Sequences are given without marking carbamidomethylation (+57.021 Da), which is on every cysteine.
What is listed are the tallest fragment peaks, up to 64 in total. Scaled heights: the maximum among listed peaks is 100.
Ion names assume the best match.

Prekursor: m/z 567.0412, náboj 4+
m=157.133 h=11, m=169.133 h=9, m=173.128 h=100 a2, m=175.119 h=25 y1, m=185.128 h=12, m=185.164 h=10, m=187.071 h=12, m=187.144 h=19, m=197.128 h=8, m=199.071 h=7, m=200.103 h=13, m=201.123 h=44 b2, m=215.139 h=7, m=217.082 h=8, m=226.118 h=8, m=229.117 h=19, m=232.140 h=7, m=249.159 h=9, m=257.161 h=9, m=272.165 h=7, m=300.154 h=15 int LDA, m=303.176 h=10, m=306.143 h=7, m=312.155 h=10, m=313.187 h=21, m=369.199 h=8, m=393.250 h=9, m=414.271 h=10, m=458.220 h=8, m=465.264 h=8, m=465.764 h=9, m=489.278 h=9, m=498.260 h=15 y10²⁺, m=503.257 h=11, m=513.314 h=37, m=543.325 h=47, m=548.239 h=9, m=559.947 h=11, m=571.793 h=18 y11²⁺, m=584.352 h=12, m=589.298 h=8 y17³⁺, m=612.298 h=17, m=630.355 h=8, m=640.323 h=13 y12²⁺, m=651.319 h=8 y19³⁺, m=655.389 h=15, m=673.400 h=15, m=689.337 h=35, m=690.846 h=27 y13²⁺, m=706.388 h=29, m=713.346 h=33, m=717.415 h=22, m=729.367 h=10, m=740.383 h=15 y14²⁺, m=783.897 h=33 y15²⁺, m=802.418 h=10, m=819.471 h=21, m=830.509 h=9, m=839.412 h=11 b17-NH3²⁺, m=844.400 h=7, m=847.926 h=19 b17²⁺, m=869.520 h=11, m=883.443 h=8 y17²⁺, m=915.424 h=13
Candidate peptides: {"TVLDAAQSVTHFGPGGRPQGNR": 0.99}
PTMs: none
Chemical formula: C96H153N33O31
Monoisotopic mass: 2264.1410 Da
Explained intensity: 35%
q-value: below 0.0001
Measured neutral mass: 2264.136 Da
Order taken from the database: T1-V2, D4-A5, A6-Q7, G13-R17, P18-N21
Likely also present: ADPDRFAAAMAAPVAAR, charge 3, m/z 567.62; its peaks: b2 187.071, y5 513.314, y6 584.352, y7 655.389, b9 915.424

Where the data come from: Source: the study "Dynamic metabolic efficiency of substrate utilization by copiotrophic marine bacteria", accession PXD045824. Species in the dataset: Alteromonas macleodii and Ruegeria pomeroyi DSS-3. Sample conditions: strain: DSS-3; material: cells; medium: acetate. Cleaved with trypsin. Spectra were acquired on Orbitrap Fusion.